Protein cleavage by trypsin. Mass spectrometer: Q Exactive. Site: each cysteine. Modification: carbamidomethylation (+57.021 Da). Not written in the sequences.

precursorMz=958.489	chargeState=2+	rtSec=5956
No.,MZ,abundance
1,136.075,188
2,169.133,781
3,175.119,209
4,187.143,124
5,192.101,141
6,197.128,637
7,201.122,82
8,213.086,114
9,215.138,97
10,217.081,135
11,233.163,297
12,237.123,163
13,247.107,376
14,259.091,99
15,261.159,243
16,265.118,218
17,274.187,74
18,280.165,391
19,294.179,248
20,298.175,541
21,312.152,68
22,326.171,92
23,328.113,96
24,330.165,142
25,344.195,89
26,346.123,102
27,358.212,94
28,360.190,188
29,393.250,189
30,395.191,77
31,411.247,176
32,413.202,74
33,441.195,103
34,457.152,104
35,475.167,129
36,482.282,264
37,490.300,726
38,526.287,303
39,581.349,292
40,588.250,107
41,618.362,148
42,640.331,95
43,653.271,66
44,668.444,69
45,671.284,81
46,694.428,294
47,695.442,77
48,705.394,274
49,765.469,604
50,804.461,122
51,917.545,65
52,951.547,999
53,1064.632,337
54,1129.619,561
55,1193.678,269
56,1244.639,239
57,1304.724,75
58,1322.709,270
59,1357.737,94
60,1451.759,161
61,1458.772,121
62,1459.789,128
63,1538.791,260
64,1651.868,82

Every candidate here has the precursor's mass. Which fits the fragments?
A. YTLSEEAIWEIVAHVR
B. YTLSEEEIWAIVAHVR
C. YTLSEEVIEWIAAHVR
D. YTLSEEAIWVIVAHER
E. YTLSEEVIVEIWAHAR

Candidate B.

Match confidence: probable, 90%
Ion assignments: 175.119 (y1), 274.187 (y2), 411.247 (y3), 482.282 (y4), 581.349 (y5), 694.428 (y6), 765.469 (y7), 951.547 (y8), 1064.632 (y9), 1193.678 (y10), 1322.709 (y11), 1451.759 (y12), 1538.791 (y13), 1651.868 (y14), 265.118 (b2), 247.107 (b2-H2O), 360.190 (b3-H2O), 237.123 (a2), 312.152 (int LSE-H2O), 328.113 (int SEE-H2O), 330.165 (int LSE), 346.123 (int SEE), 475.167 (int SEEE), 136.075 (immonium Y)
Likely interfering peptide: FLPVTIDPDIVSGAPVFK (2+), giving 261.159 (b2), 294.179 (y2), 358.212 (b3), 393.250 (y3), 490.300 (y4), 618.362 (y6), 705.394 (y7), 804.461 (y8), 917.545 (y9), 1129.619 (y11), 1357.737 (y13), 1458.772 (y14)